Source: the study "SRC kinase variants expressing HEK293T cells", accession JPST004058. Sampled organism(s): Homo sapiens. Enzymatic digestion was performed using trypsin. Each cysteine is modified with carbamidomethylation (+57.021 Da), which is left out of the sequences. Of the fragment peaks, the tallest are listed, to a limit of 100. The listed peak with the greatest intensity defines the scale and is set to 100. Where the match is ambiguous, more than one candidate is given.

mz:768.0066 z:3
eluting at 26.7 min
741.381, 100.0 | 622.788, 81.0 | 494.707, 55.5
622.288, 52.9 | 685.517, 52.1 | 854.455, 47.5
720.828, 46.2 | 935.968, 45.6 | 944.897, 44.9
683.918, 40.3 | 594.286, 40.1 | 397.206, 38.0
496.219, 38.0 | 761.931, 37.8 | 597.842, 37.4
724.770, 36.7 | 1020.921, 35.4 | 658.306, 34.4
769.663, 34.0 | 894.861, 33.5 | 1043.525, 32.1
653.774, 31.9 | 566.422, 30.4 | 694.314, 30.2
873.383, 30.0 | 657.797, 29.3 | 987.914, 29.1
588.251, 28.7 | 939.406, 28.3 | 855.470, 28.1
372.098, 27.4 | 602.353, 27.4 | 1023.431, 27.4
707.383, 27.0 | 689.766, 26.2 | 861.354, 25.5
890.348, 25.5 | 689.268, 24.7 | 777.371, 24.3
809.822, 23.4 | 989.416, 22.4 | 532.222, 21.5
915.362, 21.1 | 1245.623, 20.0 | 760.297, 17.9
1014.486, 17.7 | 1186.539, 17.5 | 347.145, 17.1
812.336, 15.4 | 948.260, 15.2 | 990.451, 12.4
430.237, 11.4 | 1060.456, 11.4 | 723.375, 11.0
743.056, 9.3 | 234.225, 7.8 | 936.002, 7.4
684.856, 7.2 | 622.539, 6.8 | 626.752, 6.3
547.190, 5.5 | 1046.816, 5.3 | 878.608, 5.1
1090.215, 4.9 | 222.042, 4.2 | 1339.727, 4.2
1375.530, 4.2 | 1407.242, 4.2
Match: DKEEEEEVAGGDCIGSTVYSK, probability 0.90
Molecular formula: C94H148N24O41S
Calculated mass: 2300.9955 Da
Intensity explained: 36%
Bond coverage: 9 of 20
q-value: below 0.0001
Neutral mass: 2300.998 Da
Assigned peaks: 397.21 y3, 494.71 b8(2+), 622.29 y12(2+), 622.79 y12(2+)+i, 657.80 y13(2+), 723.38 y7-H2O, 724.77 b13(2+), 741.38 y7, 760.30 b6, 809.82 b15(2+), 854.46 y8, 894.86 b17-H2O(2+), 944.90 b18-NH3(2+), 1014.49 y9, 1020.92 y19-H2O(2+), 1186.54 y11